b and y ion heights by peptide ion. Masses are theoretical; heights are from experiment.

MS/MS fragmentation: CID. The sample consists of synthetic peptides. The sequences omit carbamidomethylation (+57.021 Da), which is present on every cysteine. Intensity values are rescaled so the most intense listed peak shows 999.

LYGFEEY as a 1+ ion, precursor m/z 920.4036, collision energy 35
[739.3297,999] = b6
[610.2871,330] = b5
[644.2562,130] = y5
[334.1761,110] = b3
[481.2445,70] = b4
[807.3196,70] = y6
[587.2347,60] = y4
[277.1547,50] = b2
[440.1664,50] = y3
[311.1237,20] = y2

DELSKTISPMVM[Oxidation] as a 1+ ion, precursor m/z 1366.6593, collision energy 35
[874.4517,999] = b8
[1201.6133,919] = b11
[787.4196,589] = b7
[1251.6323,430] = y11
[674.3356,310] = b6
[493.2149,210] = y4
[1122.5897,190] = y10
[580.2469,170] = y5
[1009.5057,160] = y9
[922.4736,130] = y8
[1102.5449,130] = b10
[794.3787,110] = y7
[573.2878,100] = b5
[445.1929,70] = b4
[971.5044,50] = b9
[693.3310,20] = y6

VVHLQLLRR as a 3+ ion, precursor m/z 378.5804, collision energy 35
[468.2985,999] = y7^2
[399.7690,170] = y6^2
[345.7185,120] = b6^2
[517.8327,70] = y8^2
[199.1441,40] = b2
[336.2030,40] = b3
[343.2270,20] = y5^2

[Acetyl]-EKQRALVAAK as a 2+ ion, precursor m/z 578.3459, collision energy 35
[492.8193,999] = y9^2
[867.5047,639] = b7
[1009.5789,629] = b9
[938.5418,539] = b8
[289.1870,310] = y3
[768.4363,280] = b6
[388.2554,190] = y4
[218.1499,180] = y2
[384.7218,140] = b6^2
[505.2931,110] = b9^2
[469.7745,100] = b8^2
[428.7718,90] = y8^2
[728.4777,90] = y7
[856.5363,70] = y8
[655.3522,60] = b5
[434.2560,50] = b7^2
[572.3766,40] = y6
[501.3395,30] = y5
[584.3151,30] = b4
[300.1554,20] = b2
[328.1797,20] = b5^2
[364.7425,10] = y7^2